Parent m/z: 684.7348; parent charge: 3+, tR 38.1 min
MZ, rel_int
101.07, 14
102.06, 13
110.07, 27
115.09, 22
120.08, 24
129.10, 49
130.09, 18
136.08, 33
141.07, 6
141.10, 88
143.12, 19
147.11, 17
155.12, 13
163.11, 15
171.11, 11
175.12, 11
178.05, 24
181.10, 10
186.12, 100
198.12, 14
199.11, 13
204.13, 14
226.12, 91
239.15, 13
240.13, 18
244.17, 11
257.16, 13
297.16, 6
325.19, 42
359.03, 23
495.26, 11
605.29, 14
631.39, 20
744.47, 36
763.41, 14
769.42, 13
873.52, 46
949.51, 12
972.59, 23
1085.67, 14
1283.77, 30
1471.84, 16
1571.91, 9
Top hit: [Carbamidomethyl]-KAPQVSTPTLVEIGRTLGK [moderate, 80%]; else K[Carbamidomethyl]APQVSTPTLVEIGRTLGK [very weak, 5%]
The doubt is over which residue is modified.
Organism: Equus caballus
Matched peaks under the best match: 101.07 = immonium Q; 102.06 = immonium E; 120.08 = b2-H2O(2+); 129.10 = y1-H2O; 130.09 = y1-NH3; 143.12 = int IG-CO; 147.11 = y1; 171.11 = int IG; 181.10 = int TP-H2O; 186.12 = b1; 198.12 = int PQ-CO; 199.11 = int TP; 204.13 = y2; 226.12 = int PQ; 239.15 = b2-H2O; 240.13 = b2-NH3; 257.16 = b2; 297.16 = int APQ; 325.19 = int PQV; 631.39 = y6; 744.47 = y7; 769.42 = b7; 873.52 = y8; 949.51 = b9-H2O; 972.59 = y9; 1085.67 = y10; 1283.77 = y12; 1471.84 = y14

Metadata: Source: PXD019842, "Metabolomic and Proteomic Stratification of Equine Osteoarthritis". Taxon: Equus caballus. Sample details: material: synovial fluid; extract: native (no depletion). Digest: trypsin. Which instrument? Q Exactive.